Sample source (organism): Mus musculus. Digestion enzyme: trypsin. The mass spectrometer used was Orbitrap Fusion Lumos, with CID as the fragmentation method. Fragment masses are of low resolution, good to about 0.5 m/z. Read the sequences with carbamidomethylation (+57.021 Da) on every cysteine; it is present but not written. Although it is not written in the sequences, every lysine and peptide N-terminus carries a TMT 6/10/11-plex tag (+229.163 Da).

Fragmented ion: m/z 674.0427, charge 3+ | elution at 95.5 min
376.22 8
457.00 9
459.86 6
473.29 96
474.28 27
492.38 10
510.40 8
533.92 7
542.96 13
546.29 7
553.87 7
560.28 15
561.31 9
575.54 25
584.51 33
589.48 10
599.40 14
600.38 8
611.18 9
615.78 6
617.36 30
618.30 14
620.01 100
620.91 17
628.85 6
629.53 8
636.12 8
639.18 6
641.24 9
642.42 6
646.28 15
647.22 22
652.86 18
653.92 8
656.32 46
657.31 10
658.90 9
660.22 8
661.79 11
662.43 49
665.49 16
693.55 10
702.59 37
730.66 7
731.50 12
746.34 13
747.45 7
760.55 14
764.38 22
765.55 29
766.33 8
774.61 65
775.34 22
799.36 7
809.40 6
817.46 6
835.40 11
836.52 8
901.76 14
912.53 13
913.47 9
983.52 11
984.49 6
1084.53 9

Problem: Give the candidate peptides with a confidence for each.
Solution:
1. SQPVSAIATTAM[Oxidation]GSPK | 99%

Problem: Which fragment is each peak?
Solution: 376.22 (y1), 473.29 (y2), 560.28 (y3), 617.36 (y4), 764.38 (y5), 835.40 (y6), 611.18 (y10++), 647.22 (y11++), 641.24 (b4), 799.36 (b6), 912.53 (b7), 983.52 (b8), 492.38 (b8++), 1084.53 (b9), 542.96 (b9++), 628.85 (b11++), 702.59 (b12++), 774.61 (b14++), 599.40 (y4-H2O), 746.34 (y5-H2O), 817.46 (y6-H2O), 533.92 (b9-H2O++), 584.51 (b10-H2O++), 620.01 (b11-H2O++), 693.55 (b12-H2O++), 765.55 (b14-H2O++), 474.28 (y2 isotope), 618.30 (y4 isotope), 913.47 (b7 isotope), 984.49 (b8 isotope)